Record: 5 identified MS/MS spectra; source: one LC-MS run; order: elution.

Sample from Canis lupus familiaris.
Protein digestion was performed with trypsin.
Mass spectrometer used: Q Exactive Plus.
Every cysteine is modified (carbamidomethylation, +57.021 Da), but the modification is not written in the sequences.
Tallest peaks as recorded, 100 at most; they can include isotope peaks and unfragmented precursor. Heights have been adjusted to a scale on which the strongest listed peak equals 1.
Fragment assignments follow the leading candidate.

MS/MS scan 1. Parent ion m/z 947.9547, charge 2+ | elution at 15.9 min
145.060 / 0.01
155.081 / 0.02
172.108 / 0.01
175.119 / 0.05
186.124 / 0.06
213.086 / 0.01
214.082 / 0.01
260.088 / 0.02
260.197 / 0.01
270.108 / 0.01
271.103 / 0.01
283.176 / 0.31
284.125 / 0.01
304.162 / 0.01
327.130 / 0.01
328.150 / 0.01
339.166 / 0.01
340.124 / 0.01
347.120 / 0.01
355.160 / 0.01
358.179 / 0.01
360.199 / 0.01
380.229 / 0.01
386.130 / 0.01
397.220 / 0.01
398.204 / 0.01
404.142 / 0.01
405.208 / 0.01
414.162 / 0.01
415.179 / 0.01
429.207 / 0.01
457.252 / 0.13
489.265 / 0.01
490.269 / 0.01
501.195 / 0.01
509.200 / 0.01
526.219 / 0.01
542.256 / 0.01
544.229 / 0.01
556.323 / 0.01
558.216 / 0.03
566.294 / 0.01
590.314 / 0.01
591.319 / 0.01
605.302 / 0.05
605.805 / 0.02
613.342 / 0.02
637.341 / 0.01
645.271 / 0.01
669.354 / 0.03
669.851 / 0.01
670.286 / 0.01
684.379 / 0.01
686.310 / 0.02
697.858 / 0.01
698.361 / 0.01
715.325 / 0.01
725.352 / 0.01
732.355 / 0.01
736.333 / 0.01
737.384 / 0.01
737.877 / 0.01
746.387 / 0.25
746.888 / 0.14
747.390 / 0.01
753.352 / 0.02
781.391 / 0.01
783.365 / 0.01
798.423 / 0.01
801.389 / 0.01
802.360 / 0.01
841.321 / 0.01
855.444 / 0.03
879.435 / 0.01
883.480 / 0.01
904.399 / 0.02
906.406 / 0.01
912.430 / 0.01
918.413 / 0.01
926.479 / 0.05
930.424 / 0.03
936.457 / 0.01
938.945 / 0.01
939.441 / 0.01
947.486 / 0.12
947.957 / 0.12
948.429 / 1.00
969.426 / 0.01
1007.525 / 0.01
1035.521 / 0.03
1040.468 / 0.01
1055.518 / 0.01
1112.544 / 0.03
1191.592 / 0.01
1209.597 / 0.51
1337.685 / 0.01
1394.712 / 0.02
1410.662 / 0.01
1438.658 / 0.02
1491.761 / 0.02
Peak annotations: 175.119 (y1); 360.199 (y3); 457.252 (y4); 556.323 (y5); 613.342 (y6); 684.379 (y7); 798.423 (y8); 855.444 (y9); 926.479 (y10); 1055.518 (y11); 1112.544 (y12); 1209.597 (y13); 605.302 (y13²⁺); 1337.685 (y14); 669.354 (y14²⁺); 1394.712 (y15); 697.858 (y15²⁺); 1491.761 (y16); 746.387 (y16²⁺); 145.060 (b2); 404.142 (b5); 501.195 (b6); 558.216 (b7); 686.310 (b8); 783.365 (b9); 969.426 (b11); 1040.468 (b12); 1438.658 (b17); 781.391 (y8-NH3); 1191.592 (y13-H2O); 737.384 (y16-H2O²⁺); 737.877 (y16-NH3²⁺); 214.082 (b3-H2O); 271.103 (b4-H2O); 386.130 (b5-H2O); 1410.662 (a17); 938.945 (precursor-H2O²⁺); 939.441 (precursor-NH3²⁺); 947.957 (precursor²⁺); 155.081 (internal PG); 186.124 (internal GK); 213.086 (internal DP); 260.088 (internal SGD); 270.108 (internal GDP); 283.176 (internal PGK); 284.125 (internal PGE); 327.130 (internal GDPG); 347.120 (internal SSGD); 355.160 (internal PGEA); 380.229 (internal PGKP); 398.204 (internal DPGK); 566.294 (internal PGKPGE); 605.805 (y13²⁺ iso1); 669.851 (y14²⁺ iso1); 698.361 (y15²⁺ iso1); 746.888 (y16²⁺ iso1); 747.390 (y16²⁺ iso2)
Peptide call: GSSGDPGKPGEAGNAGVPGQR
Certainty: 99%
Theoretical neutral mass: 1893.8929 Da; Bond coverage: 16 of 20; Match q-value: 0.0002; Protein match: Collagen type V alpha 2 chain (COL5A2, A0A8C0N620)

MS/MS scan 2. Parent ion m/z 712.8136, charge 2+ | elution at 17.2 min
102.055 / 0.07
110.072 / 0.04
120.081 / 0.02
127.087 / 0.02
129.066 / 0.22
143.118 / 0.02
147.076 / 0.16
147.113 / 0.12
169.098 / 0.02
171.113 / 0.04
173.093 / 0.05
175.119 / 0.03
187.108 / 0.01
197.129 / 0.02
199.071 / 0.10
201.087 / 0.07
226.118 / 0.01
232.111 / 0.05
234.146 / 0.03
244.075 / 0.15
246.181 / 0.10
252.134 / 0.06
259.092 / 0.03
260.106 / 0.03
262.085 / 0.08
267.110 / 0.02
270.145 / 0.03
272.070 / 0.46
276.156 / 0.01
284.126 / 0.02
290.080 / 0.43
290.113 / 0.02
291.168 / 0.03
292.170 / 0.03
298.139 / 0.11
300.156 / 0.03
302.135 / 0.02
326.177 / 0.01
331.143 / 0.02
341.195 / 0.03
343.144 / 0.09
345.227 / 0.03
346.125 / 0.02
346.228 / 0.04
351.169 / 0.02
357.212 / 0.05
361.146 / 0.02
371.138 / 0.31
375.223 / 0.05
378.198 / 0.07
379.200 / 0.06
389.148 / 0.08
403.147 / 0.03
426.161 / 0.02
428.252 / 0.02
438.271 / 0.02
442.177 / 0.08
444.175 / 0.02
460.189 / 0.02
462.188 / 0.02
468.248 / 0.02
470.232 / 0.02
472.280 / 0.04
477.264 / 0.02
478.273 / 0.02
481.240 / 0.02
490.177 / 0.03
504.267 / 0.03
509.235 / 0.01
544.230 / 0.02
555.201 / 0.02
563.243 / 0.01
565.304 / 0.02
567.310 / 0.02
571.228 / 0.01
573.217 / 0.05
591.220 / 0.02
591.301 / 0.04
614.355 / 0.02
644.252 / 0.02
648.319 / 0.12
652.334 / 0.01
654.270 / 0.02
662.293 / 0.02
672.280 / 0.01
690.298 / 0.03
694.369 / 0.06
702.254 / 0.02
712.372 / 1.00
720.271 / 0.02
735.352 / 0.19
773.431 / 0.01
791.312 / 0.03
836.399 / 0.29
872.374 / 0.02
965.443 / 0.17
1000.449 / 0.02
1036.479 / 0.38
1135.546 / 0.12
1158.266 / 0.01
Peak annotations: 147.113 (y1); 246.181 (y2); 375.223 (y3); 504.267 (y4); 591.301 (y5); 648.319 (y6); 735.352 (y7); 836.399 (y8); 965.443 (y9); 1036.479 (y10); 1135.546 (y11); 290.080 (b2); 389.148 (b3); 460.189 (b4); 357.212 (y3-H2O); 272.070 (b2-H2O); 371.138 (b3-H2O); 442.177 (b4-H2O); 102.055 (a1); 262.085 (a2); 143.118 (internal VA-CO); 171.113 (internal VA); 173.093 (internal AE-CO); 201.087 (internal AE); 232.111 (internal CV-CO); 259.092 (internal EE); 260.106 (internal CV); 284.126 (internal AET-H2O); 300.156 (internal VAE); 302.135 (internal AET); 331.143 (internal CVA); 346.125 (internal SEE); 403.147 (internal GSEE)
Peptide call: ECVAETSGSEEVK
Certainty: 99%
Theoretical neutral mass: 1423.6137 Da; Bond coverage: 11 of 12; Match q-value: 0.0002

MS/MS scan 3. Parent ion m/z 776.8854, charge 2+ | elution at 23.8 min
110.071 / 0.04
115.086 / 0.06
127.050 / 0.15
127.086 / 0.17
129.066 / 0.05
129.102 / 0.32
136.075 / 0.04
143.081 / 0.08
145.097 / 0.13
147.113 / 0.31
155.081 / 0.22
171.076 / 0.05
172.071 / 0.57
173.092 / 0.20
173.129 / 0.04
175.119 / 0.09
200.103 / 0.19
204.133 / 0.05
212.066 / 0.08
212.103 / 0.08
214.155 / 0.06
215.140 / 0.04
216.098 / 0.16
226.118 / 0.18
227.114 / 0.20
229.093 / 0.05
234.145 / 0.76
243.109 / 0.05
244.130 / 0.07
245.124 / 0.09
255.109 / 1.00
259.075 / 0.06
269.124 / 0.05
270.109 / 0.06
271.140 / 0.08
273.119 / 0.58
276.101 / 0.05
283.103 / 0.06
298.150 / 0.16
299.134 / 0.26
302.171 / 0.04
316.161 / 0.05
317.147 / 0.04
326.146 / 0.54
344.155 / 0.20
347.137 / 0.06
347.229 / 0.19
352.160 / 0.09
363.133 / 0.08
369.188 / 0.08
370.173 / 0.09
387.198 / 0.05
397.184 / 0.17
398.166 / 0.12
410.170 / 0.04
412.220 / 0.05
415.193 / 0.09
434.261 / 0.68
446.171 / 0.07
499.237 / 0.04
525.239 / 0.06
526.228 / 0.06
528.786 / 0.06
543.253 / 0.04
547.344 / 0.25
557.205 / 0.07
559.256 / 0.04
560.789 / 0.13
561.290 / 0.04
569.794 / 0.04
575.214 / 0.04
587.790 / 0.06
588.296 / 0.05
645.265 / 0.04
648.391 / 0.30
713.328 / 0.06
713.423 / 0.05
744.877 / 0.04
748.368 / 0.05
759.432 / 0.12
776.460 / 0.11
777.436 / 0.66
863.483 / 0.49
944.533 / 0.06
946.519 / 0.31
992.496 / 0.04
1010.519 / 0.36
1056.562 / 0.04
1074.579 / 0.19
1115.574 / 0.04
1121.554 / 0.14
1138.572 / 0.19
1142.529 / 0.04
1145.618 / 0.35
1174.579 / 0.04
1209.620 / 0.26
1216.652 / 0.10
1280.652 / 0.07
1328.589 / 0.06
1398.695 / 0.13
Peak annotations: 147.113 (y1); 234.145 (y2); 347.229 (y3); 434.261 (y4); 547.344 (y5); 648.391 (y6); 863.483 (y8); 1010.519 (y9); 1138.572 (y10); 569.794 (y10²⁺); 1209.620 (y11); 1280.652 (y12); 748.368 (y14²⁺); 172.071 (b2); 273.119 (b3); 344.155 (b4); 415.193 (b5); 543.253 (b6); 129.102 (y1-H2O); 946.519 (y9-CH4SO); 1074.579 (y10-CH4SO); 1121.554 (y10-NH3); 560.789 (y10-H2O²⁺); 1145.618 (y11-CH4SO); 1216.652 (y12-CH4SO); 255.109 (b3-H2O); 326.146 (b4-H2O); 397.184 (b5-H2O); 398.166 (b5-NH3); 525.239 (b6-H2O); 526.228 (b6-NH3); 245.124 (a3); 316.161 (a4); 387.198 (a5); 115.086 (internal AA-CO); 143.081 (internal AA); 145.097 (internal TA-CO); 155.081 (internal TA-H2O); 173.092 (internal TA); 200.103 (internal AQ); 215.140 (internal TL); 216.098 (internal NT); 226.118 (internal TAA-H2O); 244.130 (internal TAA); 271.140 (internal AAQ); 276.101 (internal QM(+15.99)); 299.134 (internal SQT-H2O); 302.171 (internal TLS); 317.147 (internal SQT); 347.137 (internal AQM(+15.99)); 363.133 (internal QM(+15.99)S); 561.290 (y10-H2O²⁺ iso1)
Peptide call: GNTAAQM(+15.99)SQTLSLSK
Certainty: 99%
Theoretical neutral mass: 1551.7563 Da; Bond coverage: 13 of 14; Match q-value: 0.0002; Protein match: Serpin B6 (SERPINB6, A0A8C0T7M8)

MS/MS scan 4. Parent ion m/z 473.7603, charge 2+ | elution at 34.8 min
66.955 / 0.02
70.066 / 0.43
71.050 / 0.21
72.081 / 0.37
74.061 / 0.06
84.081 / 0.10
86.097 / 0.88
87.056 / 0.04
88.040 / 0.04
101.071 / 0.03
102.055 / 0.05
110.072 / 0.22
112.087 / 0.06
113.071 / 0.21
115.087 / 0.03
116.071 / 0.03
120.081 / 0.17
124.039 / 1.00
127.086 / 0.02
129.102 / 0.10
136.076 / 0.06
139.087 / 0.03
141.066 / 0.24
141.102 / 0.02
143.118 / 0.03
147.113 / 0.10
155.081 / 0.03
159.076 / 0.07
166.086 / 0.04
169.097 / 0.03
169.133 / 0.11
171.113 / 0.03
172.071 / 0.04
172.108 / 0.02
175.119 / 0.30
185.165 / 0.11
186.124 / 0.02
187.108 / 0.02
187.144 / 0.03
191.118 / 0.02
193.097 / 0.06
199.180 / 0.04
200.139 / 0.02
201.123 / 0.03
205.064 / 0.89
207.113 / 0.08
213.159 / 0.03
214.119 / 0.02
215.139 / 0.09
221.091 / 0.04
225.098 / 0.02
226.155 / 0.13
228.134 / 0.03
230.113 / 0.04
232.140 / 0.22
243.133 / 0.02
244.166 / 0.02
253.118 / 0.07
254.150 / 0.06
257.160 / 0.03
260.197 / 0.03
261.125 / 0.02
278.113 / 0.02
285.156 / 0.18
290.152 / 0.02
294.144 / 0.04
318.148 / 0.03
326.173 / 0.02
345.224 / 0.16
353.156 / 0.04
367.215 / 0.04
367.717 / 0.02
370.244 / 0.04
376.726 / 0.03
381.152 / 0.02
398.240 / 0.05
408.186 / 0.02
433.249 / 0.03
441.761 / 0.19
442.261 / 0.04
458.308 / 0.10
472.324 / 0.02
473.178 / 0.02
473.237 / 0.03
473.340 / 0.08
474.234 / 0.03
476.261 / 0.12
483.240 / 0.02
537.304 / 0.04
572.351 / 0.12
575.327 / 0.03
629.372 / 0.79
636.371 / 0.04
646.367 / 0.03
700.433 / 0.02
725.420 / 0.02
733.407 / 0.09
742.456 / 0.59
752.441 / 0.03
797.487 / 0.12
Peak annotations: 175.119 (y1); 232.140 (y2); 345.224 (y3); 458.308 (y4); 572.351 (y5); 629.372 (y6); 742.456 (y7); 205.064 (b2); 318.148 (b3); 141.066 (b2-CH4SO); 254.150 (b3-CH4SO); 290.152 (a3); 441.761 (precursor-CH4SO²⁺); 285.156 (internal IGN); 398.240 (internal IGNL); 86.097 (imm L/I); 87.056 (imm N); 112.087 (imm R-NH3); 442.261 (precursor-CH4SO²⁺ iso1)
Peptide call: GM(+15.99)IGNLLGR
Certainty: 99%
Theoretical neutral mass: 945.5066 Da; Bond coverage: 7 of 8; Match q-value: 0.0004; Protein match: Plasminogen activator inhibitor 1 (SERPINE1, A0A8C0SB04)

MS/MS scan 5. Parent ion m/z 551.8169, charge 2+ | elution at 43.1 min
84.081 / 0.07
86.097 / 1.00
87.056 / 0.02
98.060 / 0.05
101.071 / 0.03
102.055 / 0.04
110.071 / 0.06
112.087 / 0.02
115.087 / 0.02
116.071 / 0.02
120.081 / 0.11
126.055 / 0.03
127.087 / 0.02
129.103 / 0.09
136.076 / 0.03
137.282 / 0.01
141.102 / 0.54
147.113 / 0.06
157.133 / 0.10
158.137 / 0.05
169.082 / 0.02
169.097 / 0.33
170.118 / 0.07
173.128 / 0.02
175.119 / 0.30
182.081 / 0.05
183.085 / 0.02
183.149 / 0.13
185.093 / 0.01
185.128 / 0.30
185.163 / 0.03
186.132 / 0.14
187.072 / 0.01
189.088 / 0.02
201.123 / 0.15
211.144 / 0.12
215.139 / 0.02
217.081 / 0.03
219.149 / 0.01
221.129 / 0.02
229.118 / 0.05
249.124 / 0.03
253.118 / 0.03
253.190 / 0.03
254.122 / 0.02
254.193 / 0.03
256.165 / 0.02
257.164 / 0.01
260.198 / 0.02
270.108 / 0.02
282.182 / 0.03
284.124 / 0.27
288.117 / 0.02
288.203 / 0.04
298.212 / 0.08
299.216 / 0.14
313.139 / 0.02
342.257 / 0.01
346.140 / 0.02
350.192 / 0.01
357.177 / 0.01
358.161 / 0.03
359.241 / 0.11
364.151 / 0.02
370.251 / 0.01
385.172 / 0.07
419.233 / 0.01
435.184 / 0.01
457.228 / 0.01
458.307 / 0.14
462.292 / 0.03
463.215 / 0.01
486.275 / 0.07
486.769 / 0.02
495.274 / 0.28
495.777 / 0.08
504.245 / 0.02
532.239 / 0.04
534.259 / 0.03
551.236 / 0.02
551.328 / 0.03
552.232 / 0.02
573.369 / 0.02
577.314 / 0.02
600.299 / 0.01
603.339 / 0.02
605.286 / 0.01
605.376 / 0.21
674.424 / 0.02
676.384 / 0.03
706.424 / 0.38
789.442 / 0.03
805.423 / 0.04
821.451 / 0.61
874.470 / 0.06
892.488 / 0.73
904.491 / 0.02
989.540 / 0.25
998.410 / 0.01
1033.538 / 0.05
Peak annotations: 175.119 (y1); 288.203 (y2); 359.241 (y3); 458.307 (y4); 605.376 (y5); 706.424 (y6); 821.451 (y7); 892.488 (y8); 989.540 (y9); 495.274 (y9²⁺); 211.144 (b2); 282.182 (b3); 874.470 (y8-H2O); 183.149 (a2); 141.102 (internal PA-CO); 157.133 (internal AL-CO); 169.097 (internal PA); 185.128 (internal AL); 187.072 (internal AD); 189.088 (internal DT-CO); 217.081 (internal DT); 221.129 (internal TF-CO); 249.124 (internal TF); 270.108 (internal ADT-H2O); 284.124 (internal PAD); 288.117 (internal ADT); 346.140 (internal DTF-H2O); 364.151 (internal DTF); 385.172 (internal PADT); 435.184 (internal ADTF); 463.215 (internal DTFV); 532.239 (internal PADTF); 86.097 (imm L/I); 112.087 (imm R-NH3); 120.081 (imm F); 495.777 (y9²⁺ iso1)
Peptide call: IPADTFVALR
Certainty: 99%
Theoretical neutral mass: 1101.6182 Da; Bond coverage: 9 of 9; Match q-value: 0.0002; Protein match: Ras GTPase-activating-like protein IQGAP1 (IQGAP1, A0A8C0RAA7)